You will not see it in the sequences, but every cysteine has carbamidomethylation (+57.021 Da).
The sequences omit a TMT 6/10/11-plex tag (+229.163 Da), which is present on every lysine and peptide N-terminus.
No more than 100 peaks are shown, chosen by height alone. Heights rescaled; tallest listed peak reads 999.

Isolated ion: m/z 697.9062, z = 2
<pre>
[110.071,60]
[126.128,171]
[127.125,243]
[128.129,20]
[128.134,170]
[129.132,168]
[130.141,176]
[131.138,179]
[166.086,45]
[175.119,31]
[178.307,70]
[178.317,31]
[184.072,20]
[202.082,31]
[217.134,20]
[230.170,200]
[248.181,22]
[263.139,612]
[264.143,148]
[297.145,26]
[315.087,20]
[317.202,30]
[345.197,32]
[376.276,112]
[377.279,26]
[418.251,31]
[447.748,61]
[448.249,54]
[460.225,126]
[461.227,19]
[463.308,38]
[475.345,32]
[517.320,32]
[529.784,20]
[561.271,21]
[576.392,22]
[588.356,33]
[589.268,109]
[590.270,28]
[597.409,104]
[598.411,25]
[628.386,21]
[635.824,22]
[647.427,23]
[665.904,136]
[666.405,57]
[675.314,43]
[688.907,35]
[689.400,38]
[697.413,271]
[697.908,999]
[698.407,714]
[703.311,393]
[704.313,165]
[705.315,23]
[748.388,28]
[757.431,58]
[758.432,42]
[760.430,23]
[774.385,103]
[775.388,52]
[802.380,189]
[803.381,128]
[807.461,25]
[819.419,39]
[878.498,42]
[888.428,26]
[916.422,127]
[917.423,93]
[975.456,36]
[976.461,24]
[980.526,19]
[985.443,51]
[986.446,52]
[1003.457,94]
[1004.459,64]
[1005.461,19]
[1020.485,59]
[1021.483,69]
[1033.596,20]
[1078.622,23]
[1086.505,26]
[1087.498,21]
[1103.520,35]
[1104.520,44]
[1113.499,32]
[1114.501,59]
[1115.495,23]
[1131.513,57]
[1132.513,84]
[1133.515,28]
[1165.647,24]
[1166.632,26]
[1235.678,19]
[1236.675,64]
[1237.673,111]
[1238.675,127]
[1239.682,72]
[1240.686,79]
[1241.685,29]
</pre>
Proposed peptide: STVACALSK
Confidence in the match: highly likely, 90%
Mods: only the fixed ones; Explained intensity: 41%; Cleavages seen: 8 of 8; Neutral mass: 1393.798 Da
Ions assigned: 697.908 is prec^2+, 698.407 is prec^2+ iso1, 127.125 is reporter, 230.170 is whole tag, 131.138 is reporter, 130.141 is reporter, 126.128 is reporter, 128.134 is reporter, 129.132 is reporter, 376.276 is y1, 878.498 is y6, 819.419 is b6, 689.400 is prec-NH3^2+, 463.308 is y2, 688.907 is prec-H2O^2+, 588.356 is b4, 517.320 is b3, 418.251 is b2, 317.202 is b1, 748.388 is b5, 377.279 is y1 iso1, 807.461 is y5, 1078.622 is y8, 647.427 is y4, 576.392 is y3, 128.129 is reporter

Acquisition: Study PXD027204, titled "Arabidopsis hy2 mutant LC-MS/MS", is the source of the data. The sample was sourced from Arabidopsis thaliana. The study asks how the phytochromobilin synthase gene HY2 takes part in the salt stress response of Arabidopsis. Seedlings of wild type (Col-4) and the hy2 mutant were treated with 200 mM NaCl or water (mock) for 5 h. Proteins were compared by TMT6-labelled quantitative proteomics with peptide pre-fractionation. Sample conditions: strain: Col-4; material: seedlings; genotype: wild type; medium: half-strength Murashige and Skoog, 1% sucrose, agar; fraction: 5. The protease used was trypsin. Instrument: Orbitrap Fusion Lumos; fragmentation: HCD.